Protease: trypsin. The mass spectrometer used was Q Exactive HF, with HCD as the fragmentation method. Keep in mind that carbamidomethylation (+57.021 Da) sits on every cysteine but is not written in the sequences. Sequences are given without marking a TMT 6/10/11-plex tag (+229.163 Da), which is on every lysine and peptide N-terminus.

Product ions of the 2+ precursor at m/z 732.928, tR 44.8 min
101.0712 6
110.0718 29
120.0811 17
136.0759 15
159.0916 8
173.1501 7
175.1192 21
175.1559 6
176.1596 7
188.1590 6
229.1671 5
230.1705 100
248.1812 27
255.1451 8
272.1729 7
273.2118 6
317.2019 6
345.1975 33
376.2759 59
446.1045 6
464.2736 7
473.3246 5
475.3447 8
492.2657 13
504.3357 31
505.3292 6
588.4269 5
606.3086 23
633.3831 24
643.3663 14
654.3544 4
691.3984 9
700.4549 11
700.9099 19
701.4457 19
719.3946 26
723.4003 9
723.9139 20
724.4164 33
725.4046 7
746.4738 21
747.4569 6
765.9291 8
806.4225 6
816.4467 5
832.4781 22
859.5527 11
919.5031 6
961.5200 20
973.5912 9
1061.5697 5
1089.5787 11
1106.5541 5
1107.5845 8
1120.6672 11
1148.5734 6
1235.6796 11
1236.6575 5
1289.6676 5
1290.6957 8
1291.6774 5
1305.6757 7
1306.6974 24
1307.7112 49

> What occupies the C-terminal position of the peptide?
Lysine [K].

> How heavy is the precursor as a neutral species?
That works out to 1463.841 Da: (m/z − 1.00728) × 2.

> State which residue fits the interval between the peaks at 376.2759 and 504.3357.
The peaks are 128.0598 apart, matching glutamine (Q) with residue mass 128.0586.

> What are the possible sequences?
DFNLLEQK, almost certain, 99%

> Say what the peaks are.
| m/z | ion |
|---|---|
| 101.0712 | imm(Q) |
| 120.0811 | imm(F) |
| 230.1705 | cleaved tag |
| 317.2019 | a1+ |
| 345.1975 | b1+ |
| 376.2759 | y1+ |
| 464.2736 | a2+ |
| 492.2657 | b2+ |
| 504.3357 | y2+ |
| 606.3086 | b3+ |
| 633.3831 | y3+ |
| 691.3984 | a4+ |
| 719.3946 | b4+ |
| 724.4164 | parent-NH3++ |
| 832.4781 | b5+ |
| 859.5527 | y5+ |
| 961.5200 | b6+ |
| 973.5912 | y6+ |
| 1089.5787 | b7+ |
| 1120.6672 | y7+ |